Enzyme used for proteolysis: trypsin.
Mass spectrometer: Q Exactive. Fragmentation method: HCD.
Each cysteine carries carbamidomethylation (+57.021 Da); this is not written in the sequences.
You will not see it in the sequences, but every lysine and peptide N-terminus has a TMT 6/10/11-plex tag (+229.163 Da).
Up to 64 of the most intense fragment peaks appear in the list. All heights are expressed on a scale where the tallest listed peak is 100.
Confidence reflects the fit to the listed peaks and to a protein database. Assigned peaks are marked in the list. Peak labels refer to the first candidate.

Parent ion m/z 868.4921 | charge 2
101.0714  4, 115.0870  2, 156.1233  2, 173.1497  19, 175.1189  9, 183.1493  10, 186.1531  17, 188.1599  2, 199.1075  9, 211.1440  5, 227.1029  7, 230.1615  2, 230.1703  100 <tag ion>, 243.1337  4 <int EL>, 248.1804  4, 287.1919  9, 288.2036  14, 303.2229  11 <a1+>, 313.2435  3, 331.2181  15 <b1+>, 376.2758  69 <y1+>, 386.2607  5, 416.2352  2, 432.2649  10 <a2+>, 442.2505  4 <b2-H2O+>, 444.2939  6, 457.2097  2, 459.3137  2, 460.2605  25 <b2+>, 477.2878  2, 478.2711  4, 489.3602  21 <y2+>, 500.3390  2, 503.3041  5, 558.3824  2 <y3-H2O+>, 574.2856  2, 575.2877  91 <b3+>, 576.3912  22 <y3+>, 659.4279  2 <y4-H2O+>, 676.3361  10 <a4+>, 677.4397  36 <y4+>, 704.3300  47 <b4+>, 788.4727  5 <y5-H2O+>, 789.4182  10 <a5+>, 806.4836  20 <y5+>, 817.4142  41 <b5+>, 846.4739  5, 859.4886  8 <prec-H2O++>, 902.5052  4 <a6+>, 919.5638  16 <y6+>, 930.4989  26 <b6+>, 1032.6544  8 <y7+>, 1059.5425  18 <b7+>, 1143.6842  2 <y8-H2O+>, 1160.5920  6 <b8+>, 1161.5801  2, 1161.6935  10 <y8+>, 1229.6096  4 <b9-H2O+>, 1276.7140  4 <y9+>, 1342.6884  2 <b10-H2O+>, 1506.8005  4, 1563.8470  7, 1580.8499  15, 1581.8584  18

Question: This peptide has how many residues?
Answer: It contains 11 residues.

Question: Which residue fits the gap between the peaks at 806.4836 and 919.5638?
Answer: The spacing comes out at 113.0802. That corresponds to leucine or isoleucine (L/I), residue mass 113.0841.

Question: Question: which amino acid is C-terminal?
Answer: Lysine, written K.

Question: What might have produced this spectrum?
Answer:
1. TEDELLETSLK, very high, 99%

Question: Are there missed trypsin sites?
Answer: No site was missed.